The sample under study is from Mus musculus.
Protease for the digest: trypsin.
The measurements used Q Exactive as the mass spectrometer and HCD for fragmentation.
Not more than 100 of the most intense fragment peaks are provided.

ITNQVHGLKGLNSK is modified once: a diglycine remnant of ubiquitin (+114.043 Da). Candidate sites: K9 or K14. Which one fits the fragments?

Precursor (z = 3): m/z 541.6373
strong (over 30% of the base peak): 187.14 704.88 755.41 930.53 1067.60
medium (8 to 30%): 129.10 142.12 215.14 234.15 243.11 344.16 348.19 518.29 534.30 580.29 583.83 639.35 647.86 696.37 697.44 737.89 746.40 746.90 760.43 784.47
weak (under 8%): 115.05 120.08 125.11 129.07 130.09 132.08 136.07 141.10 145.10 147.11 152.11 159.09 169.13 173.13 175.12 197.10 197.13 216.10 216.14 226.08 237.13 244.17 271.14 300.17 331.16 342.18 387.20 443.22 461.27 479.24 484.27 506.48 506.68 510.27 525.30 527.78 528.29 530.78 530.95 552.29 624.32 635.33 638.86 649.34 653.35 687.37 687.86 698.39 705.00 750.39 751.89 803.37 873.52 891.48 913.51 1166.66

The evidence from y1 at 147.11, y2 at 234.15 and y5 at 518.29 fits K9 and not K14. Assigned site K9: ITNQVHGLK[GG]GLNSK.

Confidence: confident
Peak assignments: y1-H2O (129.10); y1-NH3 (130.09); y1 (147.11); a2 (187.14); b2-H2O (197.13); b2 (215.14); int TN (216.10); y2-H2O (216.14); y2 (234.15); int VH (237.13); int NQ (243.11); int K[GG]G (300.17); y3-NH3 (331.16); int NQV (342.18); int TNQ (344.16); y3 (348.19); int TNQV (443.22); y4 (461.27); y5 (518.29); y9-H2O++ (525.30); y9++ (534.30); y10++ (583.83); y11-H2O++ (638.86); y11-NH3++ (639.35); y11++ (647.86); y12-NH3++ (696.37); y12++ (704.88); y13-H2O++ (746.40); y13-NH3++ (746.90); b7 (750.39); y13++ (755.41); y6 (760.43); y7 (873.52); y8-NH3 (913.51); y8 (930.53); y9 (1067.60); y10 (1166.66)